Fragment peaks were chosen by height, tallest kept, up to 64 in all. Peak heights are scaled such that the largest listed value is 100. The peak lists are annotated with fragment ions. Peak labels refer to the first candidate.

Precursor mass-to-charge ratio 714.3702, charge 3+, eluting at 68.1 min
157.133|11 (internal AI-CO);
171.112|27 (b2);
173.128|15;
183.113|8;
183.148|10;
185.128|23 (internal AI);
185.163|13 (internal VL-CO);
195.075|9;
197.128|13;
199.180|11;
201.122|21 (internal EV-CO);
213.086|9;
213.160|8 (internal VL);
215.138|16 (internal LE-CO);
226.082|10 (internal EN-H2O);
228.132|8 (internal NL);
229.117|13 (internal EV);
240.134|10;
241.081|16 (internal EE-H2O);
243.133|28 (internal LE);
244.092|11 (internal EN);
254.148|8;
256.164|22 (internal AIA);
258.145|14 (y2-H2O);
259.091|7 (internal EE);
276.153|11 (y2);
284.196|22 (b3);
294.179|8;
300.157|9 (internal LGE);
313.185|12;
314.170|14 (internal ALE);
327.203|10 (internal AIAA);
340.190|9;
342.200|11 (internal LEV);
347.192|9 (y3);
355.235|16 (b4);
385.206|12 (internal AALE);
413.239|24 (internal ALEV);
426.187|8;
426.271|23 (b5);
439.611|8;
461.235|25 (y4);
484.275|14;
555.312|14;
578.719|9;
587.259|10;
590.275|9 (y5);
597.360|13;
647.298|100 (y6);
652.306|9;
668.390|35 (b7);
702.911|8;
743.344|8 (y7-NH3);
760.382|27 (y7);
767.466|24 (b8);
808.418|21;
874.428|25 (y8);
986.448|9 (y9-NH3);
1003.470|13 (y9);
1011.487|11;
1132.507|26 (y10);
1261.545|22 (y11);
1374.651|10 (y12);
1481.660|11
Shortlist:
1. VAIAALEVLEEENLGENAEK, confident
Modifications: none; Chemical formula: C92H153N23O35; Precursor mass error: -0.5 ppm; Protein match: Ornithine aminotransferase (OAT, A0A8C0T769); Protein's organism: Canis lupus; Observed mass: 2140.089 Da

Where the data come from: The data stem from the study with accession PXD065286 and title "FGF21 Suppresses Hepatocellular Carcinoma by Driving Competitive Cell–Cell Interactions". Source species: Canis lupus familiaris. MDCK cells with Tet-induced Scrib shRNA, biotin-switch assay, S-nitrosylated cysteines labelled with iodoTMT, anti-FLAG immunoprecipitation of ASK1, tryptic digestion, LC-MS/MS on Q Exactive. Conditions of this sample: strain: MDCK; material: cells; genotype: FLAG-tagged ASK1 stable expression with tetracycline-inducible Scrib shRNA; extract: biotin switch, anti-FLAG immunoprecipitation of ASK1, trypsin digest. The proteins were cleaved with trypsin. Acquired on Q Exactive.